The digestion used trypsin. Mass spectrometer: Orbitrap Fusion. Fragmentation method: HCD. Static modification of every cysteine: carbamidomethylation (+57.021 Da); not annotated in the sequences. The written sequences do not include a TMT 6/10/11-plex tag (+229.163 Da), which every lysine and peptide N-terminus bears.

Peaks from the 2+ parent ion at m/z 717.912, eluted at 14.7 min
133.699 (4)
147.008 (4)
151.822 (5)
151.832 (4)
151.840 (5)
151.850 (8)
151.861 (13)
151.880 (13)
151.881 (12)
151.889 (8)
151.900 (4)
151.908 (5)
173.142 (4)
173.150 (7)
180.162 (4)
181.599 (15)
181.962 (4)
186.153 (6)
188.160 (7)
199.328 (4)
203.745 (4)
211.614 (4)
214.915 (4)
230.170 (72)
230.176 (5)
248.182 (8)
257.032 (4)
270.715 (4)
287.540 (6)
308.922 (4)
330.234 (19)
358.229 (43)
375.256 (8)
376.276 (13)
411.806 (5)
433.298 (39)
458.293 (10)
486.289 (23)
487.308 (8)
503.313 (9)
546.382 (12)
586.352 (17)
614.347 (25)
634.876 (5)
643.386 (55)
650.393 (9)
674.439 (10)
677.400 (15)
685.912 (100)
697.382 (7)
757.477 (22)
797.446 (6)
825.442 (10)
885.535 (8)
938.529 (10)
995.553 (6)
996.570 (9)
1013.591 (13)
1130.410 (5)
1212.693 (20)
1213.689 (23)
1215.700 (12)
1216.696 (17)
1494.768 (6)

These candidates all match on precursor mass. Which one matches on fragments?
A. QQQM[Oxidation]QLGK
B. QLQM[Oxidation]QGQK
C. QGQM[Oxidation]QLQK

Answer A: QQQM[Oxidation]QLGK. The counts of b and y ions that match are 7 for A, 2 for B and 2 for C.

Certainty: 99%
Peak identities: tag ion (230.170); a1 (330.234); b1 (358.229); y1 (376.276); y2 (433.298); a2 (458.293); b2 (486.289); y3 (546.382); a3 (586.352); b3 (614.347); y4 (674.439); prec-64^2+ (685.912); b4-64 (697.382); y5-64 (757.477); b5-64 (825.442); y6-64 (885.535); b6-64 (938.529); b7-64 (995.553); y7-64 (1013.591)